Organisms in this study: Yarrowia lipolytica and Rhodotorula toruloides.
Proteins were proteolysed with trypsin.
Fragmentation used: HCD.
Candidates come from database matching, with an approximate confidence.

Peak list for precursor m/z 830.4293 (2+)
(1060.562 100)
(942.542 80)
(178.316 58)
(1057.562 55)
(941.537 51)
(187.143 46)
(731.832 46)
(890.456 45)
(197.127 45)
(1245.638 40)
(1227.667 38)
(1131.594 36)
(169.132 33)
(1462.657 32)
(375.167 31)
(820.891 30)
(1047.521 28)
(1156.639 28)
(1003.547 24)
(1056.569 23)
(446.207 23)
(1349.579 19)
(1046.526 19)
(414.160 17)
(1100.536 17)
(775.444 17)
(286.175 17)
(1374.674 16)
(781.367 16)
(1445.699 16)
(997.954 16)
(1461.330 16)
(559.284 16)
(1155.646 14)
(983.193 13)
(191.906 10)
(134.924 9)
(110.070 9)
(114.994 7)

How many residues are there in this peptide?
Peptide length = 16 residues.

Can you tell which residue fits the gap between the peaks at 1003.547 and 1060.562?
The difference is 57.015, which corresponds to glycine (G), residue mass 57.021.

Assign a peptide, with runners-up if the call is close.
{"TLAENAGLDATEVLSR": "very strong"}

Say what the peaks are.
890.46 y8; 1003.55 y9; 1060.56 y10; 1131.59 y11; 1245.64 y12; 1374.67 y13; 1445.70 y14; 286.18 b3; 197.13 b2-H2O; 187.14 a2

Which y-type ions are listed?
y8, y9, y10, y11, y12, y13 and y14.

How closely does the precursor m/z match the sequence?
We calculate m/z 830.4310, so the error is -2.1 ppm.

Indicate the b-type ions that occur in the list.
b3.

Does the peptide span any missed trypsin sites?
Zero missed sites.